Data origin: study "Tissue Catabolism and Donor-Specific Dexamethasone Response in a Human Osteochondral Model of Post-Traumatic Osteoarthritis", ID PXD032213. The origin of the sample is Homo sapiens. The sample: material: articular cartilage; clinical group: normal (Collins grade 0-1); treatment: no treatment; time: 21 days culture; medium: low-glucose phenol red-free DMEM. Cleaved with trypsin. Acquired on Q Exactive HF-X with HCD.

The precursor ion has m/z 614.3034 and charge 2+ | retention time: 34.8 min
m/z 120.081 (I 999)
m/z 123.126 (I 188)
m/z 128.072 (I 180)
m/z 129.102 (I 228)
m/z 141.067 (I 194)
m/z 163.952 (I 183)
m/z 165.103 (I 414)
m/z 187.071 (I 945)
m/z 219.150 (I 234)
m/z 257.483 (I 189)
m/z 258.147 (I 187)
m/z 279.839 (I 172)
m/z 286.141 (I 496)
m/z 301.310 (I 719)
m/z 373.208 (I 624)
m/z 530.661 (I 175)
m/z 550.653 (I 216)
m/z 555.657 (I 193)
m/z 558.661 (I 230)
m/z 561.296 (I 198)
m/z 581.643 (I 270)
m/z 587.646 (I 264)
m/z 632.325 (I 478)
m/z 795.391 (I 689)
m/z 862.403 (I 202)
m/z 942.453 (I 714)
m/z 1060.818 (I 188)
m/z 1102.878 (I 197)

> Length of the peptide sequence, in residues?
11 residues.

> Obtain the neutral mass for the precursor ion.
1226.592 Da, from (m/z − 1.00728) × 2.

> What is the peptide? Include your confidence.
1) GEVFYATSPEK, confident, 99%

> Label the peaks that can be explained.
imm(F) = 120.081, y1-H2O = 129.102, b2 = 187.071, a3 = 258.147, b3 = 286.141, y3 = 373.208, y5 = 561.296, y6 = 632.325, y7 = 795.391, y8 = 942.453

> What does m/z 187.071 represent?
Peak m/z 187.071 -> b2: the first 2 residues (GE), charge 1+.

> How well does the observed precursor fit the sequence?
Calculated m/z: 614.2982; error: +8.4 ppm.